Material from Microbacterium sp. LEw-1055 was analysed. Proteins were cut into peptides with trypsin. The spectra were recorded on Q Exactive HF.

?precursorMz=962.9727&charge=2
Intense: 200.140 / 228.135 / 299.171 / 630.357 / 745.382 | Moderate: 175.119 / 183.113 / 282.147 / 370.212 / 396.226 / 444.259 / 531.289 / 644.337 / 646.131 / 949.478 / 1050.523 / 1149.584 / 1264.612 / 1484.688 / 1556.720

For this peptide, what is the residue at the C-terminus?
Arginine, i.e. R.

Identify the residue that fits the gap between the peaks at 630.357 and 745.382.
Observed 115.025, residue mass 115.027, matched to aspartate (D).

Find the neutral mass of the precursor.
The value is 1923.931 Da, the product of (m/z − 1.00728) and 2.

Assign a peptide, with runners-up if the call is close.
NLAAAGYDVTGFDVSPTAR
P(correct): 99%
Also possible: none

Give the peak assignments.
y1 175.12, y4 444.26, y5 531.29, y6 630.36, y7 745.38, y9 949.48, y10 1050.52, y11 1149.58, y12 1264.61, y14 1484.69, b2 228.14, b3 299.17, b4 370.21, b3-NH3 282.15, a2 200.14

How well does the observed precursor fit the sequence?
Compared with the calculated m/z (962.9736), the error amounts to -0.9 ppm.

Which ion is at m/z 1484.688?
You are looking at y14 at m/z 1484.688, which corresponds to the last 14 residues (GYDVTGFDVSPTAR), charge 1+.

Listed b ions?
b2, b3 and b4.